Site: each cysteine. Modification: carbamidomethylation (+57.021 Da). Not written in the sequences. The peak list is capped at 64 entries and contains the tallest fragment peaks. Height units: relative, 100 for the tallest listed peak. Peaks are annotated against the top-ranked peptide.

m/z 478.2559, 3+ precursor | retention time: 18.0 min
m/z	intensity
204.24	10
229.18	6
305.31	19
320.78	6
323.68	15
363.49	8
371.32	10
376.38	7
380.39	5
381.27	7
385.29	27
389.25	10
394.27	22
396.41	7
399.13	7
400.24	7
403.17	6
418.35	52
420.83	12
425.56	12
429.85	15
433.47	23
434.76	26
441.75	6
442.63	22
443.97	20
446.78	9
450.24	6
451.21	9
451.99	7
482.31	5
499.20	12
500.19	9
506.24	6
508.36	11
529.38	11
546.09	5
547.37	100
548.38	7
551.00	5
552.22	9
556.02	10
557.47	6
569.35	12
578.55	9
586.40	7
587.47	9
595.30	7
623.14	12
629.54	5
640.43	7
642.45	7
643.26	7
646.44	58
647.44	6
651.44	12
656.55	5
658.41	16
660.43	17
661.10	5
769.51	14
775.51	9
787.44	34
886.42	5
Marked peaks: 204.24 (y2+), 305.31 (y3+), 418.35 (y4+), 547.37 (y5+), 646.44 (y6+), 323.68 (y6++), 775.51 (y7+), 660.43 (y12++), 371.32 (b3+), 557.47 (b5+), 658.41 (b6+), 787.44 (b7+), 394.27 (b7++), 886.42 (b8+), 443.97 (b8++), 508.36 (b9++), 400.24 (y4-H2O+), 587.47 (y11-H2O++), 651.44 (y12-H2O++), 482.31 (b4-H2O+), 640.43 (b6-H2O+), 385.29 (b7-H2O++), 556.02 (b10-H2O++), 434.76 (b8-H2O++ or y12-H2O+++), 529.38 (y5-H2O+ or a5+), 548.38 (y5+ isotope), 647.44 (y6+ isotope)
Top hit: IKEEGTEVELTGK (very high)
Precursor error: +0.1 ppm | Share of listed intensity explained: 62% | Observed mass: 1431.746 Da

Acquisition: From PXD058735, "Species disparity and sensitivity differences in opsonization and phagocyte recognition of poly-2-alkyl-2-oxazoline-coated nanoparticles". The proteins were cleaved with trypsin. MS2 spectra: CID, acquired on LTQ Orbitrap. Fragment tolerance: 0.5 m/z.